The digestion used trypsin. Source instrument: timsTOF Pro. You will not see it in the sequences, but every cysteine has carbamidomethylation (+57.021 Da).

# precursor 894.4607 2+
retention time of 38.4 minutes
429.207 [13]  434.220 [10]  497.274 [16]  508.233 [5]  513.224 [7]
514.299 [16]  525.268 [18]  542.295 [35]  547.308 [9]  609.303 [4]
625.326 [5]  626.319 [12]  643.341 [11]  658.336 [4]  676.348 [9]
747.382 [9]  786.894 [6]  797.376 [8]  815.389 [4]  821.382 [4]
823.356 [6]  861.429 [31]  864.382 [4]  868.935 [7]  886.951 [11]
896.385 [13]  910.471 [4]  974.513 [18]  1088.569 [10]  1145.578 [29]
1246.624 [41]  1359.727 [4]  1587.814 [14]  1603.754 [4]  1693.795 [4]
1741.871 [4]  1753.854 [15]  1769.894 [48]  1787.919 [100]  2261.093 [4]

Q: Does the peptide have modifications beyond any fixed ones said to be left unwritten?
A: None.

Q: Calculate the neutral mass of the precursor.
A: The expression (m/z − 1.00728) × 2 evaluates to 1786.907 Da.

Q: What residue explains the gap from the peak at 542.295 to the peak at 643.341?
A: Gap 101.046: threonine (T), residue mass 101.048.

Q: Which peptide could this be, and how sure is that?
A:
  SLNNLTGNINAEIESAK	almost certain, 99%

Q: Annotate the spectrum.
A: precursor (1787.919); y12 (1246.624); b5 (542.295); y8 (861.429); y11 (1145.578); y9 (974.513); b5-NH3 (525.268); a5 (514.299); y15 (1587.814); b4 (429.207); b6-NH3 (626.319); b6 (643.341); y4 (434.220); y10 (1088.569); y6 (676.348); y7 (747.382); y5 (547.308); b8-NH3 (797.376); b6-H2O (625.326); y6-H2O (658.336); b9-NH3 (910.471); y13 (1359.727)

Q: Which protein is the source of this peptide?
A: Sec-independent protein translocase protein TatA (SAMN05444388_101129, A0A1M5FVZ8), residues 63 to 79.

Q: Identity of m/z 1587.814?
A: m/z 1587.814 is assigned as y15, that is, the last 15 residues (NNLTGNINAEIESAK), charge 1+.